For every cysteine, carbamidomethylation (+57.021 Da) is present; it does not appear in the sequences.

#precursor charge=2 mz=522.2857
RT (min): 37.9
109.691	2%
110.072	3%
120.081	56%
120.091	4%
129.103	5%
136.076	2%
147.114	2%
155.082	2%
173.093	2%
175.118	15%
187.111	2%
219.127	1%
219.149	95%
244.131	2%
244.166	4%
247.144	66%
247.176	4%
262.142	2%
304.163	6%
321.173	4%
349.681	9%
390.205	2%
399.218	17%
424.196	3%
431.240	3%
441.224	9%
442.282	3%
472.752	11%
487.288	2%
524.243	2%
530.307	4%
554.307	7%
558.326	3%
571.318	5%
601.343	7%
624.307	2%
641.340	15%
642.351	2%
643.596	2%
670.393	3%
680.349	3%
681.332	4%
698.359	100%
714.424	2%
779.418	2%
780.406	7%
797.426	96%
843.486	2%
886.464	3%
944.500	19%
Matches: {"VFVGSLHER": 0.99}
Modified residues: none; Calculated monoisotopic mass: 1042.5560 Da; Share of listed intensity explained: 88%; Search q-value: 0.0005; Measured neutral mass: 1042.557 Da
Matched peaks:
  698.359 y6
  797.426 y7
  219.149 a2
  247.144 b2
  120.081 imm F
  944.500 y8
  399.218 y7²⁺
  175.118 y1
  641.340 y5
  472.752 y8²⁺
  441.224 y3
  349.681 y6²⁺
  554.307 y4
  780.406 y7-NH3
  304.163 y2
  321.173 y5²⁺
  681.332 y6-NH3
  424.196 y3-NH3
  110.072 imm H
  680.349 y6-H2O
  779.418 y7-H2O
  244.131 VGS internal
  624.307 y5-NH3

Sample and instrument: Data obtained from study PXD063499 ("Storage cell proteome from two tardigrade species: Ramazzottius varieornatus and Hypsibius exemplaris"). The study's record names Ramazzottius varieornatus and Hypsibius exemplaris. The sample: material: storage cells; treatment: starved 48 h. For digestion, trypsin was used. Mass spectrometer: Orbitrap Exploris 480. Fragmentation method: HCD.